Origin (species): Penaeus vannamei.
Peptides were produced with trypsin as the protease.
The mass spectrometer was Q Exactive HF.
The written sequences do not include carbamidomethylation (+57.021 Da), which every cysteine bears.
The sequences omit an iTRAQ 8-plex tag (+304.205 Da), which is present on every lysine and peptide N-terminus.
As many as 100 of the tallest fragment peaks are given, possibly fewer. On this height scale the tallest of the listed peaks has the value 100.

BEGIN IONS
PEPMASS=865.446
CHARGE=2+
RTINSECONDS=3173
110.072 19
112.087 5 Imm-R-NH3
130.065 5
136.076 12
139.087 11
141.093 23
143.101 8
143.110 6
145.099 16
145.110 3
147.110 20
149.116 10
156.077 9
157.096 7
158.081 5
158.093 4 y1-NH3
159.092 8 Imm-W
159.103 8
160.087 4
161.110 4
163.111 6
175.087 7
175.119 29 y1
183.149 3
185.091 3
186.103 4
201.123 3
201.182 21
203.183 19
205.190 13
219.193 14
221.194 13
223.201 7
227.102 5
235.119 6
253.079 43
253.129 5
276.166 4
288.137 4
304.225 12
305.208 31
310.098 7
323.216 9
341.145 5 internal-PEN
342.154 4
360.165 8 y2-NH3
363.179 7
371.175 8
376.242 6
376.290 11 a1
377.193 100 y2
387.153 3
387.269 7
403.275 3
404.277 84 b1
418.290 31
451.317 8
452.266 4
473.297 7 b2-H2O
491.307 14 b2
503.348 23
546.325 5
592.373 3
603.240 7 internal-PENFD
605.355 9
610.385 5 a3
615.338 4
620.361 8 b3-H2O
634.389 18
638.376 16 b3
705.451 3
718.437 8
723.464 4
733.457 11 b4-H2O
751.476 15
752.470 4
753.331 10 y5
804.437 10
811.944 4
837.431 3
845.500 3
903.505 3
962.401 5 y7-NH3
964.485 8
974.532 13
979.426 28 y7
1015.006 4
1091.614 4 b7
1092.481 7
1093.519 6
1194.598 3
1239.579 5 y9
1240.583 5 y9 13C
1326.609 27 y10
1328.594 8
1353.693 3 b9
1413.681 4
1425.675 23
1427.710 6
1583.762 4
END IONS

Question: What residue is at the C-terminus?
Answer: It is arginine (R).

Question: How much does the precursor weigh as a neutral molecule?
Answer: 1728.877 Da, the result of (m/z minus 1.00728) times 2.

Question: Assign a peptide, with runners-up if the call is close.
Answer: VSFLPENFDW[Oxidation]R (90%)

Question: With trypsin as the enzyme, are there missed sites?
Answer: None.